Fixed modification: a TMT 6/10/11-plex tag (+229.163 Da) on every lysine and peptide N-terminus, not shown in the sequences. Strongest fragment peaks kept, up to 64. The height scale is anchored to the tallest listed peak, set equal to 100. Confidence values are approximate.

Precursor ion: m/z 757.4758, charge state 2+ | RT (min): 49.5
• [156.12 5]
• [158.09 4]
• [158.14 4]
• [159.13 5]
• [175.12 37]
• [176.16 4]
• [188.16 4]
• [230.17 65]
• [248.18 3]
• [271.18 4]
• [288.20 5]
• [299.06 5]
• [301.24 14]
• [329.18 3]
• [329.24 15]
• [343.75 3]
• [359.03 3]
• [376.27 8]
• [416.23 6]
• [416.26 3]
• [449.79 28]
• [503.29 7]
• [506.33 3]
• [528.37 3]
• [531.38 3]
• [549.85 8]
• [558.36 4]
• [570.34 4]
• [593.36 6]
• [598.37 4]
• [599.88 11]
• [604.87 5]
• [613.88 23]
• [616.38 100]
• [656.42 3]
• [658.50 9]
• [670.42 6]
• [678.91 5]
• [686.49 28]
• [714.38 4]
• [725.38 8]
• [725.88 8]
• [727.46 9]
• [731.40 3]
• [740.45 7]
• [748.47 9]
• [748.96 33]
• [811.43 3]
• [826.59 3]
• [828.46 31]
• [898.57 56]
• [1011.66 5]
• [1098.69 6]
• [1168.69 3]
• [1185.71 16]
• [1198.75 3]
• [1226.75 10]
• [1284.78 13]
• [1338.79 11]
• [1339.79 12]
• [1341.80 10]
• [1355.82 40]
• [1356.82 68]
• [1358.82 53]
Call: VKPDISQLR, probability 99%
PTMs: only the fixed ones
Molecular formula: C62[13C]8H122N16[15N]2O18
Mass error: -1.5 ppm
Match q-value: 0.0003
Order taken from the database: none
Matched peaks: y5 at 616.38, whole tag at 230.17, b4 at 898.57, y1 at 175.12, parent-NH3^2 at 748.96, y7 at 828.46, b2 at 686.49, b4^2 at 449.79, b7^2 at 613.88, y8 at 1185.71, b1 at 329.24, a1 at 301.24, b7 at 1226.75, a2 at 658.50, parent-H2O^2 at 748.47, b6^2 at 549.85, y4 at 503.29, b8^2 at 670.42, y8^2 at 593.36, b6 at 1098.69, y2 at 288.20, b7-H2O^2 at 604.87, b5 at 1011.66, y1-NH3 at 158.09, internal-KPD at 570.34, y2-NH3 at 271.18, y5-H2O at 598.37, y6-NH3 at 714.38, b5^2 at 506.33, y8-NH3 at 1168.69, y7-NH3 at 811.43, y6 at 731.40, a7 at 1198.75, y3 at 416.26, internal-ISQ at 329.18

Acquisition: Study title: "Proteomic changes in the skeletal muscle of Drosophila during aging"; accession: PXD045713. The sample material stems from Drosophila melanogaster. Experimental condition: run type: fraction series; strain: w1118; material: thorax (skeletal muscle), male; mixed conditions: age 1 week and 8 weeks; fraction: 4. The peptides result from digestion with trypsin. The peptide ions were fragmented by HCD; the mass spectrometer was Orbitrap Fusion.